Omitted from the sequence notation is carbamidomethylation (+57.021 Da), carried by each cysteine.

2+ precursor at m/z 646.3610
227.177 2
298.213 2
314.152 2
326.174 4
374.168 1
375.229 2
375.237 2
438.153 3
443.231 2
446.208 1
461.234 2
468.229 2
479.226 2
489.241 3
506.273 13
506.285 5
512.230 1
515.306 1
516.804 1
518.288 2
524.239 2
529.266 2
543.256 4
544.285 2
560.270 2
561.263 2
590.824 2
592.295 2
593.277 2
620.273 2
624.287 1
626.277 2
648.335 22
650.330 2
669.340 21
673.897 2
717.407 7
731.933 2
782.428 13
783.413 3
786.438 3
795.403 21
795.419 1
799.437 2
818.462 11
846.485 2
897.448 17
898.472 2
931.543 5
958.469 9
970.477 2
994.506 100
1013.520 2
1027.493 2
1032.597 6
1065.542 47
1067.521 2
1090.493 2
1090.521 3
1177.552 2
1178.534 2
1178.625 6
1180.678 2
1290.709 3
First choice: ILAPDLYMISR
Match confidence: 0.99
Lower-ranked matches: none close
Chemical formula: C59H98N14O16S; Precursor mass error: +5.3 ppm; Bond coverage: 8 of 10; Residues whose order the peaks leave open: I9-R11
Identified fragments: b2 = 227.18; b3 = 298.21; y5-H2O 2+ = 326.17; y3 = 375.24; y4-NH3 = 489.24; y4 = 506.27; int(PDLYM) = 620.27; y5 = 669.34; y6 = 782.43; b7 = 786.44; y7 = 897.45; y8 = 994.51; y9 = 1065.54; y10 = 1178.63

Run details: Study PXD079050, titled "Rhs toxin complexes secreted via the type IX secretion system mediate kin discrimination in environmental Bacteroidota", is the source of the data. Origin (species): Chryseobacterium nematophagum. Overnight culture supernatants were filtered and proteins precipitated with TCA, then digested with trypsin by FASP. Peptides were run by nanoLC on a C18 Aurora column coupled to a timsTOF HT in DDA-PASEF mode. Experimental condition: material: culture supernatant (secreted proteins); time: overnight culture; extract: TCA precipitation. Proteins were proteolysed with trypsin. Instrument | timsTOF HT.